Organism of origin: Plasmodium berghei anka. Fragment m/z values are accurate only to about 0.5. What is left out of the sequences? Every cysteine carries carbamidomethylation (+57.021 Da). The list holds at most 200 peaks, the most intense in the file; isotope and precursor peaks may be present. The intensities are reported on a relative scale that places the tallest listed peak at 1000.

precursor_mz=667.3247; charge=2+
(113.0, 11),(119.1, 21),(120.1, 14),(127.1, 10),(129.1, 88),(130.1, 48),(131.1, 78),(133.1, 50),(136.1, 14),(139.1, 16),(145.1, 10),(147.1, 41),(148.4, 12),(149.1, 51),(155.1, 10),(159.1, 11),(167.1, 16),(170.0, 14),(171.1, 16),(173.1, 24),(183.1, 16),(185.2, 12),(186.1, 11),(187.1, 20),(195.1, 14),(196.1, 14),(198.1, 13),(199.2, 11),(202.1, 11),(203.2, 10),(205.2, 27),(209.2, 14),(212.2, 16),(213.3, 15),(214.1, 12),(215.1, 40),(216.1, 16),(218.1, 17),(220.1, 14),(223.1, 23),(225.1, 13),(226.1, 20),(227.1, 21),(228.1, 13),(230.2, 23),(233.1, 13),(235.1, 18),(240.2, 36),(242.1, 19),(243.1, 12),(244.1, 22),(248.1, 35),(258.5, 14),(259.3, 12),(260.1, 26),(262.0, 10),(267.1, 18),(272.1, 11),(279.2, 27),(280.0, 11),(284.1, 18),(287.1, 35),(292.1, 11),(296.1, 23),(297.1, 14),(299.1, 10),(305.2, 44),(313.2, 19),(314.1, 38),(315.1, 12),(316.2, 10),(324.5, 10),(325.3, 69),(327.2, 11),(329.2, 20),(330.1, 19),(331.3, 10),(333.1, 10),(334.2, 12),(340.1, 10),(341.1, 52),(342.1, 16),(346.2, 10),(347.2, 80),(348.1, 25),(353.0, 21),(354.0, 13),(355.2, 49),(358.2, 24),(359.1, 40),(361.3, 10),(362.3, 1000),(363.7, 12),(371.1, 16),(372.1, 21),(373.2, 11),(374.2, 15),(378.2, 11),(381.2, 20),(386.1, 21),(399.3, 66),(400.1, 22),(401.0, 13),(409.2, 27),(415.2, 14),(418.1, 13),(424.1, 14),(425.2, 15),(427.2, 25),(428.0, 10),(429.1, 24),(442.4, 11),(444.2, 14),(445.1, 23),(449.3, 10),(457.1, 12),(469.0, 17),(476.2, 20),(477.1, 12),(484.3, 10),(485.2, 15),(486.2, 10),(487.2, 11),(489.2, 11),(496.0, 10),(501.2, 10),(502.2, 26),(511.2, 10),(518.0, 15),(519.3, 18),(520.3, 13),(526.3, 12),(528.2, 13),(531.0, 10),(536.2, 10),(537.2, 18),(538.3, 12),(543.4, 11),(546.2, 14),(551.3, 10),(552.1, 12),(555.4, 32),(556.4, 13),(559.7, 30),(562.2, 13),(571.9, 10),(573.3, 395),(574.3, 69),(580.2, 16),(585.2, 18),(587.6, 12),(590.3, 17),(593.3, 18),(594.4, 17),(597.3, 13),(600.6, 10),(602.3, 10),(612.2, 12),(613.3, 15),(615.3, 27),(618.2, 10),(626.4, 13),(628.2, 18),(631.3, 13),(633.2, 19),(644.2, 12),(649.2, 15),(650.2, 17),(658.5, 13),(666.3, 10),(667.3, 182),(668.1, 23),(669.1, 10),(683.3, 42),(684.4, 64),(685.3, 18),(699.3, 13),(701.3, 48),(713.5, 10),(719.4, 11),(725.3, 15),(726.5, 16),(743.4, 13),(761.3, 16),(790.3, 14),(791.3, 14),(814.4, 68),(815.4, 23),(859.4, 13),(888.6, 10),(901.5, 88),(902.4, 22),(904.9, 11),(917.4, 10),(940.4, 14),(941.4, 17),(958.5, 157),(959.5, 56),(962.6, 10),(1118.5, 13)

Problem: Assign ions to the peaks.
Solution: 129.1: b(2) or y(1)-18, 147.1: y(1), 260.1: y(2), 347.2: y(3), 358.2: b(4)-18, 476.2: y(4), 502.2: b(6)-18, 555.4: y(5)-18, 556.4: y(5)-18 isotope, 559.7: y(10)^2, 573.3: y(5), 574.3: y(5) isotope, 615.3: b(7)-18, 683.3: y(6)-18, 684.4: y(6)-17, 685.3: y(6)-17 isotope, 701.3: y(6), 814.4: y(7), 815.4: y(7) isotope, 901.5: y(8), 902.4: y(8) isotope, 958.5: y(9), 959.5: y(9) isotope

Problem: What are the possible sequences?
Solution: AGSCGSLQPESIK, near certain, 99%

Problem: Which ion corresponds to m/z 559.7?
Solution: The ion observed at m/z 559.7 is y(10)^2. It represents the last 10 residues (CGSLQPESIK), charge 2+.

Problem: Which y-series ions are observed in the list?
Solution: y1, y2, y3, y4, y5, y6, y7, y8, y9 and y10.